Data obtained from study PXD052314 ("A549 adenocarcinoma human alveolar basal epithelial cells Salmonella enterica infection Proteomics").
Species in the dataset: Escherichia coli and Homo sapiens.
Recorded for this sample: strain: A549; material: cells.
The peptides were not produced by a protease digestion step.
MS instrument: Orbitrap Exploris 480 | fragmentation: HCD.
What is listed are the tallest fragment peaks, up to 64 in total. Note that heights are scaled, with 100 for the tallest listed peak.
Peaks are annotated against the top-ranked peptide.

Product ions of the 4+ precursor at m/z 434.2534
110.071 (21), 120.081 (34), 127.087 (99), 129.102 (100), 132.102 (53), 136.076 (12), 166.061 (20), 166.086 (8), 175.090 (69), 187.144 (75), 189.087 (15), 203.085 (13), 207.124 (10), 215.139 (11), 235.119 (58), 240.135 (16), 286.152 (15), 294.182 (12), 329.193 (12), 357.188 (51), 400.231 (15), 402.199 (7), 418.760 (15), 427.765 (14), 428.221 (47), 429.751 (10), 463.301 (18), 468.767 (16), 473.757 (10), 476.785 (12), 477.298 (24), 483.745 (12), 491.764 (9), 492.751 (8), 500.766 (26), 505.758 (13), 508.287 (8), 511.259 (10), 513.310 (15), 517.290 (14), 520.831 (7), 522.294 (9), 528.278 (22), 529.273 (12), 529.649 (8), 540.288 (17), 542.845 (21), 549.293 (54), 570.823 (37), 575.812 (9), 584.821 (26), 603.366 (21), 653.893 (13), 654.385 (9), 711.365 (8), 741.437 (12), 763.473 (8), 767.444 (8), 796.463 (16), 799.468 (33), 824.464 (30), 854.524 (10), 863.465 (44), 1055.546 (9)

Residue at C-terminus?
F = phenylalanine.

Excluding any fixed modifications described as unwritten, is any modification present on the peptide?
No, none to report.

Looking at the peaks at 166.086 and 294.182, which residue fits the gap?
Here the gap is 128.096, a match for lysine (K) with its residue mass of 128.095.

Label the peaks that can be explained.
y1+ 166.086
y2+ 294.182
y4+ 522.294
y6+ 763.473
y10++ 603.366
y11++ 653.893
b2+ 286.152
b3+ 357.188
b4+ 428.221
b5+ 529.273
b5-H2O+ 511.259
a3+ 329.193
a4+ 400.231
precursor-H2O++++ 429.751
F immonium 120.081

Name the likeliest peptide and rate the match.
#1 REAATSNLKKLVEKF (99%)

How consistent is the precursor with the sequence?
Referenced to the computed m/z of 434.2532, the error is +0.5 ppm.

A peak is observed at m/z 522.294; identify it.
m/z 522.294 represents y4+, namely the last 4 residues (VEKF), charge 1+.

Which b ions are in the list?
b2, b3, b4 and b5.

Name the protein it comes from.
Serine/threonine-protein phosphatase 2A 65 kDa regulatory subunit A alpha isoform (PPP2R1A, P30153, Homo sapiens), residues 459 to 473.